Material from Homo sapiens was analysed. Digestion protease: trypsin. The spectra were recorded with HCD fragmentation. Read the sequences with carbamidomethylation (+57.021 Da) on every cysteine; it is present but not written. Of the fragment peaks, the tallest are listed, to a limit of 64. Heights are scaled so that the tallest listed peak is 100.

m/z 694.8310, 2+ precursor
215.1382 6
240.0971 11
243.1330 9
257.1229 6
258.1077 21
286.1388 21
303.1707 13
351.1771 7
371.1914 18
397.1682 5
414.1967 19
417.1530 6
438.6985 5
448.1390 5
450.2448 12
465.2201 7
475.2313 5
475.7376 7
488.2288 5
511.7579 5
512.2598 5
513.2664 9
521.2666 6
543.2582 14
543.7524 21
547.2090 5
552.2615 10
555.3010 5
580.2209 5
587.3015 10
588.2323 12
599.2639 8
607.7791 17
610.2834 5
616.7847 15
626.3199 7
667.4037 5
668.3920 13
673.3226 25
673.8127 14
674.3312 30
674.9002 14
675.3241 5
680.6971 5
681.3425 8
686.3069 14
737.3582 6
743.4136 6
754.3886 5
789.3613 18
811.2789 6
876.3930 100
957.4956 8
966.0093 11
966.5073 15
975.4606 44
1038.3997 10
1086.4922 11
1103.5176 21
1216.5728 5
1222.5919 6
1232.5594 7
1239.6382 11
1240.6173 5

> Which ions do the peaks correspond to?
[(450.2448, "y_3 +FQR"), (587.3015, "y_4 +H"), (674.3312, "y_5 +S"), (789.3613, "y_6 +D"), (876.3930, "y_7 +S"), (438.6985, "y_7++"), (975.4606, "y_8 +V"), (488.2288, "y_8++"), (1103.5176, "y_9 +Q"), (552.2615, "y_9++"), (1232.5594, "y_10 +E"), (616.7847, "y_10++"), (286.1388, "b_2 +[+43.0058]-LE"), (414.1967, "b_3 +Q"), (513.2664, "b_4 +V"), (1086.4922, "b_9"), (607.7791, "b_10++ +Q"), (543.2582, "y_9-H2O++"), (397.1682, "b_3-NH3"), (599.2639, "b_10-NH3++"), (686.3069, "precursor-NH3++"), (240.0971, "int(EQ-H2O)"), (258.1077, "int(EQ)")]

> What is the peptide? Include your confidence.
[+43.0058]-LEQVSDSHFQR
Probability correct: 0.99

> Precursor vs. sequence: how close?
The mass error is -0.4 ppm, as the calculated m/z is 694.8313.